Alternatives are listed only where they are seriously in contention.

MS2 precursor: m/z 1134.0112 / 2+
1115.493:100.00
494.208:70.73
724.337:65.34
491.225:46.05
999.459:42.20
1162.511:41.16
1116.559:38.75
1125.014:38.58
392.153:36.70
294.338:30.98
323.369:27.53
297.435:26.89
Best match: TEAGFSGIQDVYSSTPNHDNK (tentative, 60%)
Marked peaks: 724.337 [y6+], 999.459 [y9+], 1125.014 [prec-H2O++], 1162.511 [y10+]

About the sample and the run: The material is from Homo sapiens. The sample: material: retinal pigment epithelium, organelle-enriched fraction; clinical group: no AMD (Minnesota Grading System stage 1). Proteolytic enzyme: trypsin. Instrument = Orbitrap Fusion Lumos.